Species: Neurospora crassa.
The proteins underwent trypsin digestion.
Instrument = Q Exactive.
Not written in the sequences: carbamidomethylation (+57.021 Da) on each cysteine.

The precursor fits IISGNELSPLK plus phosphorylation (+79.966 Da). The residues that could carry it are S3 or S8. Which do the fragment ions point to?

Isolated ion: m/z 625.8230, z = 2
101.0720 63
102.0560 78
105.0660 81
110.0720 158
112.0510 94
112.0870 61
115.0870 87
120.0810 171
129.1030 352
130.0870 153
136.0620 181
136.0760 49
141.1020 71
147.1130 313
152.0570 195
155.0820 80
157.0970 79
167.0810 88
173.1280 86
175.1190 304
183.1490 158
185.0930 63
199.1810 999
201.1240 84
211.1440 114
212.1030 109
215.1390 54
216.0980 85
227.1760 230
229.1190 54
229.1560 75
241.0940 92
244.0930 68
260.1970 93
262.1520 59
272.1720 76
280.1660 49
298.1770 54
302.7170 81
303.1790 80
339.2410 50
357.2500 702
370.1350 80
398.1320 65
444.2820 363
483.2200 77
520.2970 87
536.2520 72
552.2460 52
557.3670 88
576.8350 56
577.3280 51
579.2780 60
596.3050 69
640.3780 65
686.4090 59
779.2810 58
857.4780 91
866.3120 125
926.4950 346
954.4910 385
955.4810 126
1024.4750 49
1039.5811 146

Ion(s) y4 at 444.2820, y5 at 557.3670 and y8 at 857.4780: match for S3, no match for S8. Site: S3. Peptide: IIS[Phospho]GNELSPLK.

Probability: 0.99
Peak assignments: 102.0560 (imm E), 129.1030 (y1-H2O), 130.0870 (y1-NH3), 147.1130 (y1), 157.0970 (internal SP-CO), 167.0810 (internal SP-H2O), 173.1280 (internal LS-CO), 183.1490 (internal PL-CO), 185.0930 (internal SP), 199.1810 (a2), 201.1240 (internal LS), 211.1440 (internal PL), 216.0980 (internal NE-CO), 227.1760 (b2), 244.0930 (internal NE), 260.1970 (y2), 280.1660 (internal LSP-H2O), 298.1770 (internal LSP), 339.2410 (y3-H2O), 357.2500 (y3), 444.2820 (y4), 520.2970 (y10-H3PO4(2+)), 557.3670 (y5), 576.8350 (parent-H3PO4(2+)), 596.3050 (b6-H3PO4), 686.4090 (y6), 857.4780 (y8), 926.4950 (y9-H3PO4), 1024.4750 (y9), 1039.5811 (y10-H3PO4)